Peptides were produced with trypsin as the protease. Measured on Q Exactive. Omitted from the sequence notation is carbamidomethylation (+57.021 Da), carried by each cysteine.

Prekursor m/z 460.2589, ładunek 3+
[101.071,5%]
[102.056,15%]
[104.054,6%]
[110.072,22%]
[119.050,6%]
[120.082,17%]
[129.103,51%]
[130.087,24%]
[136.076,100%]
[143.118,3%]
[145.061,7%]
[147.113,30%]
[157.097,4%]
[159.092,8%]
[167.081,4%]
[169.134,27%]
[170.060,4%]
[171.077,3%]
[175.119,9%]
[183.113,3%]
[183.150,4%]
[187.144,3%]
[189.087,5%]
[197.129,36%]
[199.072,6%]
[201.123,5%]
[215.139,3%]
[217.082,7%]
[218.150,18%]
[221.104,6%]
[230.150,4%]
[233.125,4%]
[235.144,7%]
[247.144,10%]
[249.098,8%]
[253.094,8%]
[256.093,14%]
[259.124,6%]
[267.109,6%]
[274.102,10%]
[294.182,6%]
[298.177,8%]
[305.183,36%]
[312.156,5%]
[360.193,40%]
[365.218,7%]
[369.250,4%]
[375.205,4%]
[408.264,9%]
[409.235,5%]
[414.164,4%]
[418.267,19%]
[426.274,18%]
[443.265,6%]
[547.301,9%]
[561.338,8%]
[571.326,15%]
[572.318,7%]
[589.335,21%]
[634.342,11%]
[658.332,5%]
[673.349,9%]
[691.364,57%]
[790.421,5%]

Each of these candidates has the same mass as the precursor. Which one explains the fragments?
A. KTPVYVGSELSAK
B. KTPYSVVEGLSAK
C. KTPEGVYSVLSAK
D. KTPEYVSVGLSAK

Candidate A. Matched b and y fragment ions: 9 for A, 5 for B, 5 for C and 5 for D.

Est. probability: 0.99
Explained peaks: 102.056 imm. E, 129.103 y1-H2O+, 130.087 y1-NH3+, 136.076 imm. Y, 145.061 int GS, 147.113 y1+, 157.097 int VG, 169.134 int PV-CO, 189.087 int SE-CO, 197.129 int PV, 199.072 int SE-H2O, 201.123 y2-NH3+, 217.082 int SE, 218.150 y2+, 230.150 b2+, 256.093 int GSE-H2O, 274.102 int GSE, 298.177 int TPV, 305.183 y3+, 360.193 int PVY, 408.264 b4-H2O+, 418.267 y4+, 426.274 b4+, 561.338 a5+, 571.326 b5-H2O+, 589.335 b5+, 634.342 y6+, 673.349 y7-H2O+, 691.364 y7+